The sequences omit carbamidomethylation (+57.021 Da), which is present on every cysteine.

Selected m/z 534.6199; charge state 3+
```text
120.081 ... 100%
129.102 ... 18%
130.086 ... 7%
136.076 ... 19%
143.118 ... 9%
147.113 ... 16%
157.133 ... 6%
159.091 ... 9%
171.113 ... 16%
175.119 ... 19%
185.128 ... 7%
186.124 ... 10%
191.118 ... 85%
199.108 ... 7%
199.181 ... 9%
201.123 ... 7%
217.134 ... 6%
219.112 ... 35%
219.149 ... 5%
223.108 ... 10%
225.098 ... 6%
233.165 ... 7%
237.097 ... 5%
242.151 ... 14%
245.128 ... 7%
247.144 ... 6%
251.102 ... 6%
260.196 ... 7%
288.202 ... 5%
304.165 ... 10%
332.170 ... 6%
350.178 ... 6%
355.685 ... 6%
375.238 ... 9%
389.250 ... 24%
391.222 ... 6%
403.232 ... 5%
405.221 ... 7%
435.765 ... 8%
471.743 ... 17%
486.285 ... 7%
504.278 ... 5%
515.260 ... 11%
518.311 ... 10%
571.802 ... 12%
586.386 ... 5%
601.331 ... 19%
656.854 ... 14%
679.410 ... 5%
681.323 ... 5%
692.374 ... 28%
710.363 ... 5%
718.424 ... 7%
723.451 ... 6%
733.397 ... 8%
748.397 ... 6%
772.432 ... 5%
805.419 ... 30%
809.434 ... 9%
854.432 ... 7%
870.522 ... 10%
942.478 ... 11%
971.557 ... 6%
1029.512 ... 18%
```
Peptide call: AFAGIISHGFPN(+0.98)TLR [99%]
Intensity explained: 63%
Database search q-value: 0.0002
Protein match: Cytochrome b-c1 complex subunit 8 (PSYICH_LOCUS4723, A0A9P0G8J7)
Position in protein: 26-40
Species: Psylliodes chrysocephalus
Observed mass: 1600.838 Da
What each peak is: immonium F = 120.081; a2 = 191.118; b2 = 219.112; y7 = 805.419; y13^2 = 692.374; y3 = 389.250; y5 = 601.331; y1 = 175.119; y9 = 1029.512; y8^2 = 471.743; internal GI = 171.113; y12^2 = 656.854; internal AGI = 242.151; y10^2 = 571.802; y9^2 = 515.260; y8 = 942.478; y3-18^2 = 186.124; internal GI-28 = 143.118; internal IS = 201.123; internal FP = 245.128; internal FP-28 = 217.134; internal SH = 225.098; y6 = 748.397; y4 = 504.278; y2 = 288.202

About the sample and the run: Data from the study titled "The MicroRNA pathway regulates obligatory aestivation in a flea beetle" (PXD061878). Source organism: Psylliodes chrysocephalus. The proteins had been digested by trypsin. The instrument in this experiment was Q Exactive; ions were fragmented by HCD.